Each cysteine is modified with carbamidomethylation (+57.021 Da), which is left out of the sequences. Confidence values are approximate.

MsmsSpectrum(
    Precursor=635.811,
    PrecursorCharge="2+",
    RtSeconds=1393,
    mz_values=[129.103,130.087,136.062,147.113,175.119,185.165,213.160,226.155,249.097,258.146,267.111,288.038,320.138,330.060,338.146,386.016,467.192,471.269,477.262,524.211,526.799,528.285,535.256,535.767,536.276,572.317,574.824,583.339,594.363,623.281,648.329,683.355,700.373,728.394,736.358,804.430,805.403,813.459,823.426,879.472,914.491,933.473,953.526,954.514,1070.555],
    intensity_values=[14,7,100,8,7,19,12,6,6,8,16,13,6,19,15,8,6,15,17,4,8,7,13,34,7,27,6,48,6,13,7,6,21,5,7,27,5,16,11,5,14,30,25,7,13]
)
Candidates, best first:
1. AEHEGVICVEK (almost certain)
Chemical formula: C53H87N15O19S
Theoretical neutral mass: 1269.6023 Da
Explained intensity: 28%
Backbone bonds with an ion: 7 of 10
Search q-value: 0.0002
Source protein: Dihydrolipoyl dehydrogenase (lpdA-1, Q57D13)
Precursor neutral mass: 1269.607 Da
Order not shown by the fragments: A1-E2, C8-E10
Interpreted peaks: 129.103 is y1-H2O | 130.087 is y1-NH3 | 147.113 is y1 | 258.146 is y2-H2O | 320.138 is b3-H2O | 338.146 is b3 | 467.192 is b4 | 524.211 is b5 | 535.256 is y4 | 535.767 is y9^2+ | 623.281 is b6 | 736.358 is b7 | 804.430 is y7 | 933.473 is y8

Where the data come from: The sample was prepared from Brucella abortus. Experimental condition: strain: 104-M; material: cells. The peptides come from proteins digested with trypsin. Measurements were performed with Q Exactive as the instrument.